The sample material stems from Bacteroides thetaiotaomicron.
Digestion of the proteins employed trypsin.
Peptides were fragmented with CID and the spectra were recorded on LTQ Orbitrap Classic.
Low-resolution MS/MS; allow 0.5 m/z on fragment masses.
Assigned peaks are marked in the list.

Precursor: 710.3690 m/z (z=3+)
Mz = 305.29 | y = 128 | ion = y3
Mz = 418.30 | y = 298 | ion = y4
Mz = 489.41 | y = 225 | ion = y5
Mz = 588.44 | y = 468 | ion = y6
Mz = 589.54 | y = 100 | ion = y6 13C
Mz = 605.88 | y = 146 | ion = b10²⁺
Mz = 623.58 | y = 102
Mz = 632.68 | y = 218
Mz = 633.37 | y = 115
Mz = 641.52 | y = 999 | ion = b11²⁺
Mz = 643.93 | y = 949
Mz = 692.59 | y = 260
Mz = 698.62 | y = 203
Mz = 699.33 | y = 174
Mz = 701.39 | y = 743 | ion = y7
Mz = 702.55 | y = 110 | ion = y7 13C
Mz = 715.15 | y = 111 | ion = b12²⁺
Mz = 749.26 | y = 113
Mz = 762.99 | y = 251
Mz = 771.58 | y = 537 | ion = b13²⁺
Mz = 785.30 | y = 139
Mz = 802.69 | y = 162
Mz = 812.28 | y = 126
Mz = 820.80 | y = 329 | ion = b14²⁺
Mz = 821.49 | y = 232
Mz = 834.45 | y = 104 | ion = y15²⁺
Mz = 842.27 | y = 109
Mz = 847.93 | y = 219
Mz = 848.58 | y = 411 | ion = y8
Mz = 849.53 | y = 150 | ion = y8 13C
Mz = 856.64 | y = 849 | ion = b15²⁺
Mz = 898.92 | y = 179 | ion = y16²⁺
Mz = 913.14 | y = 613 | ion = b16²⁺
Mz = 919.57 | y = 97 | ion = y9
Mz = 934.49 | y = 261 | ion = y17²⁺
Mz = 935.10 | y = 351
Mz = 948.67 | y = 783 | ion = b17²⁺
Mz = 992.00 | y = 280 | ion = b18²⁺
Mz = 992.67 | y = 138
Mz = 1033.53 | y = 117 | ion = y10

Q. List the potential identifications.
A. DFAQDKDYLNAFIVALASK (confidence 0.99)

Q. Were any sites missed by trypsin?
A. 1 altogether: after K6.

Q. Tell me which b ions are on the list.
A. b10, b11, b12, b13, b14, b15, b16, b17 and b18.